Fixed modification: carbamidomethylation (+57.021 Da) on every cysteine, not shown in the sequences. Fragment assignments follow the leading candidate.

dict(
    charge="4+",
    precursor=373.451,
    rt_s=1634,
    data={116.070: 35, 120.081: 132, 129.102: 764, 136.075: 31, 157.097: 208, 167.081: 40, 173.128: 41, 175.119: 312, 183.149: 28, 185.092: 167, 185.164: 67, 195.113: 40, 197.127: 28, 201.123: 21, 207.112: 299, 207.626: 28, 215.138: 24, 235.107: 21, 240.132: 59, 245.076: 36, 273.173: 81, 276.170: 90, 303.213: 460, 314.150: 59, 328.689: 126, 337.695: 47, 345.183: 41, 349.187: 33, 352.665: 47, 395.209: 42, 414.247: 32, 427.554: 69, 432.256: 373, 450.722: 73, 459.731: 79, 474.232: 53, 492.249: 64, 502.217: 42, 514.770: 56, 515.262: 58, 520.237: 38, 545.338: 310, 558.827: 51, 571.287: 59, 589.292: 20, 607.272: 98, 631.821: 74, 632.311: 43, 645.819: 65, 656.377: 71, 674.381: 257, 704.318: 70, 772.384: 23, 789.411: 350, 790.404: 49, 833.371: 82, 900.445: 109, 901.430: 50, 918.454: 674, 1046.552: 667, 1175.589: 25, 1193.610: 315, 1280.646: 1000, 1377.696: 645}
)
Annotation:
y1+ +R: 175.119
y2+ +K: 303.213
y3+ +E: 432.256
y4+ +L: 545.338
y4++: 273.173
y5+ +E: 674.381
y5++: 337.695
y6+ +D: 789.411
y6++: 395.209
y7+ +E: 918.454
y7++: 459.731
y8+ +K: 1046.552
y9+ +F: 1193.610
y10+ +S: 1280.646
y10+++: 427.554
y11+ +P: 1377.696
y11++++: 345.183
y3-H2O+: 414.247
y3-H2O++: 207.626
y5-H2O+: 656.377
y5-H2O++: 328.689
y6-NH3+: 772.384
y7-H2O+: 900.445
y7-NH3+: 901.430
y7-H2O++: 450.722
y8-H2O++: 514.770
y8-NH3++: 515.262
y9-H2O+: 1175.589
y10-H2O++: 631.821
y10-NH3++: 632.311
a2+: 183.149
internal PS-CO: 157.097
internal PS-H2O: 167.081
internal PS: 185.092
internal SF-CO: 207.112
internal SF: 235.107
internal ED: 245.076
internal FK: 276.170
internal KEDE: 502.217
internal FKED: 520.237
immonium F: 120.081
Proposed peptide: LPSFKEDELEKR
Probability correct: 0.99
Not ruled out: n/a
Matched intensity: 80%
Backbone bonds with an ion: 11 of 11
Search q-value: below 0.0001
Protein: assimilatory sulfite reductase (NADPH) (SMACR_00661, A0A8S8ZWQ2)
Residues: 491-502
Taxon: Sordaria macrospora

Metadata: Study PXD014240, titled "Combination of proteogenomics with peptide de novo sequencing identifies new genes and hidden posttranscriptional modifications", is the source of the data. Sample origin: Sordaria macrospora. Sample conditions: strain: R19027 (wild type); genotype: wild type; genome: PRJNA391581; material: mycelium; time: 7 days; medium: BMM liquid medium; method: trypsin digestion, pH 8. Enzymatic digestion was performed using trypsin.